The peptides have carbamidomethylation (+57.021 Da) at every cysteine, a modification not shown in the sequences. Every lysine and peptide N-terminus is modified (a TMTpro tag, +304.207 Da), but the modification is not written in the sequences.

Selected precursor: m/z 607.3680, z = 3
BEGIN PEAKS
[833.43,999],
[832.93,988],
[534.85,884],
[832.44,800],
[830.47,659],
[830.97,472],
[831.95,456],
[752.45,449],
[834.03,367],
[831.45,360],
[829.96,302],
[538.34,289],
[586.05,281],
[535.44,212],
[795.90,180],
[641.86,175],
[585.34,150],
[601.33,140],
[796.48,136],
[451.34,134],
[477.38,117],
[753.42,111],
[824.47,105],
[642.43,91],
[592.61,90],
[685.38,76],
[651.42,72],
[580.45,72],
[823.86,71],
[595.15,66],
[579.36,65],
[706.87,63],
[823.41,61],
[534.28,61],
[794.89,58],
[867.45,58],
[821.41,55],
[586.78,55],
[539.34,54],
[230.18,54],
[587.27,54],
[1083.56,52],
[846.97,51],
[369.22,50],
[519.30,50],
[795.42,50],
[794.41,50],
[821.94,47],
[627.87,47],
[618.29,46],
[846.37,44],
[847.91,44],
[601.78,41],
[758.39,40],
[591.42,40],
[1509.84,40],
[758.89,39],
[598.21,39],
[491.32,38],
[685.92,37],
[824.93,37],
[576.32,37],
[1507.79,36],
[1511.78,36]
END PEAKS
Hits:
- KSEDTISK (very high)
Modified residues: only the fixed ones
Molecular formula: C61[13C]21H141N13[15N]6O25
Calculated monoisotopic mass: 1819.0873 Da
Explained intensity: 28%
Organism: Homo sapiens
Fragment assignments: 451.34 (y(1)); 538.34 (y(2)); 651.42 (y(3)); 752.45 (y(4)); 867.45 (y(5)); 1083.56 (y(7)); 369.22 (b(1)^2+); 824.47 (b(2)); 477.38 (b(3)^2+); 534.85 (b(4)^2+); 585.34 (b(5)^2+); 641.86 (b(6)^2+); 685.38 (b(7)^2+); 576.32 (b(5)-H2O^2+); 796.48 (a(2)); 601.33 (precursor-H2O^3+); 539.34 (y(2) iso1); 753.42 (y(4) iso1)

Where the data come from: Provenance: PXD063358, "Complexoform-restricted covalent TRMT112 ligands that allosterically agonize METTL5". Derived from Homo sapiens. Recorded for this sample: strain: Ramos; material: cells; extract: streptavidin enrichment of probe-labelled proteins (protein-directed ABPP); method: TMT multiplex, MS3, Orbitrap; multiplexed conditions: DMSO or competitors FWG-1A, FWG-1B, FWG-2A, FWG-2B (50 µM, 3 h) followed by alkyne probes FWG-3A, FWG-3B, FWG-4A, FWG-4B (10 µM, 1 h); fraction: 07. The proteins had been digested by trypsin. Fragment ions were generated by CID. MS2 resolution: low (0.5 m/z tolerance).